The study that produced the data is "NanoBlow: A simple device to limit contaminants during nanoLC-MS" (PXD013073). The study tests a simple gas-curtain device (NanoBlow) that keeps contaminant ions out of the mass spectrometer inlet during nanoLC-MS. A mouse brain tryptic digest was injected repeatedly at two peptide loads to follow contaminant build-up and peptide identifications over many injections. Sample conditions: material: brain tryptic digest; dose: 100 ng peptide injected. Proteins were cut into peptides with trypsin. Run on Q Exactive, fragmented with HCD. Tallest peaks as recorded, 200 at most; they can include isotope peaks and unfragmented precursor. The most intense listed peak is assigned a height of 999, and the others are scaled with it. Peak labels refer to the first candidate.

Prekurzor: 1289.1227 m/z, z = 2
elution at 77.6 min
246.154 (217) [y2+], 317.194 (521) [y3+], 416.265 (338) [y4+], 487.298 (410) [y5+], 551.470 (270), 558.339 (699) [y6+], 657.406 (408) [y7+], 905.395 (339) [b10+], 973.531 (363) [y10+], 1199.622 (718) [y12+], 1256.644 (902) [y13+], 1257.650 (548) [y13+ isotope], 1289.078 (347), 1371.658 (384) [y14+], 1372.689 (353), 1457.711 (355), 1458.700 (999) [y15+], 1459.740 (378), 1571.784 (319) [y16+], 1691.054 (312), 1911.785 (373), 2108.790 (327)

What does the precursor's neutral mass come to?
Using (m/z − 1.00728) × 2, the mass is 2576.231 Da.

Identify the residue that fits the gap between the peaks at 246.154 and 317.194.
Spacing 71.040 -> alanine (A), residue mass 71.037.

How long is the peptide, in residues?
27 residues in total.

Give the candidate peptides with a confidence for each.
GAASSTDSLDTLSN(deam)GPEGC(cam)VVAAVAAR
Reliability: 98%
Lower-ranked matches: none close

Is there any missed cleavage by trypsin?
Count: 0.

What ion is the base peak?
The ion observed at m/z 1458.700 is y15+. It represents the last 15 residues (SNGPEGCVVAAVAAR), charge 1+.